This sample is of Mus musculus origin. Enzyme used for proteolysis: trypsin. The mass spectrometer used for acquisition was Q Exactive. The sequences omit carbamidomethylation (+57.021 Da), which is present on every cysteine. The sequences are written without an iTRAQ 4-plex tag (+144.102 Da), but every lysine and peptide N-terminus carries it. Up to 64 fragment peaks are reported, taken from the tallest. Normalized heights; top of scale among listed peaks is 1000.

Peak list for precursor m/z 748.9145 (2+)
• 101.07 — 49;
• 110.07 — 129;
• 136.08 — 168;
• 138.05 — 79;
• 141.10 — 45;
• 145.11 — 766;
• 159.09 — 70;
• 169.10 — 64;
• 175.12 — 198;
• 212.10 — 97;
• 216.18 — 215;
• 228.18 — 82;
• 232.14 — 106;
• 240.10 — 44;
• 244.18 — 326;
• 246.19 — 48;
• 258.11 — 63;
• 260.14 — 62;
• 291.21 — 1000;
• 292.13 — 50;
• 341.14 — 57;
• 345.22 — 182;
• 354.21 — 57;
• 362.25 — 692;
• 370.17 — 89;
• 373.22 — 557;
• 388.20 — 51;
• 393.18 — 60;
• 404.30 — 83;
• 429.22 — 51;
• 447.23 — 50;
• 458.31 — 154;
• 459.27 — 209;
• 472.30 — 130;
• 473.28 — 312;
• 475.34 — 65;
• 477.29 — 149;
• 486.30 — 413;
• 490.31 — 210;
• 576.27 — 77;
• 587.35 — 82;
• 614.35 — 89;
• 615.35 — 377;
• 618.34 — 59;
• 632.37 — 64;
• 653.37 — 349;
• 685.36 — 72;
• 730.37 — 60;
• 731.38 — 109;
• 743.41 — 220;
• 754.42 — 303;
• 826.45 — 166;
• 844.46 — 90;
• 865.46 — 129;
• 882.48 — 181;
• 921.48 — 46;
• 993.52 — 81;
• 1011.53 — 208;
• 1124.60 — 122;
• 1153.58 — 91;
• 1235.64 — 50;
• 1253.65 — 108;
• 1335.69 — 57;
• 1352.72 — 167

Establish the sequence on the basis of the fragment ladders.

At charge 2+, a precursor m/z of 748.9145 gives a neutral mass of 1495.814 Da.

We read the y series from the C-terminus, starting from water plus a proton (19.018):
y1 291.21: +272.19 = K(+144.10)
y2 362.25: +71.04 = A
y3 490.31: +128.06 = Q
y4 653.37: +163.06 = Y
y5 754.42: +101.05 = T
y6 882.48: +128.06 = Q
y7 1011.53: +129.05 = E
y8 1124.60: +113.07 = L/I
y9 1253.65: +129.05 = E
Going from the last y ion to the whole peptide (MH+): 243.17 = V with the terminal +144.10

In the b series, reading runs from the N-terminus and begins at a proton (1.007):
b1 244.18: +243.17 = V with the terminal +144.10
b2 373.22: +129.04 = E
b3 486.30: +113.08 = L/I
b4 615.35: +129.05 = E
b5 743.41: +128.06 = Q
b6 844.46: +101.05 = T

For the matched peptide, VELEQTYQAK, the calculated mass is 1495.813 Da. Note that the steps do not separate L from I.

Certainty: 99%
What each peak is:
y1: 291.21
tag ion: 145.11
y2: 362.25
b2: 373.22
b3: 486.30
b4: 615.35
y4: 653.37
b1: 244.18
y3-NH3: 473.28
y5: 754.42
b5: 743.41
a1: 216.18
y3: 490.31
y7: 1011.53
a2: 345.22
y6: 882.48
imm Y: 136.08
b6-H2O: 826.45
a3: 458.31
y3-H2O: 472.30
y6-NH3: 865.46
y8: 1124.60
y9: 1253.65
b6: 844.46
a4: 587.35
y7-H2O: 993.52
int. EQ: 258.11
int. QTY: 393.18
y9-H2O: 1235.64
int. YQ: 292.13
imm Q: 101.07
int. EQ-H2O: 240.10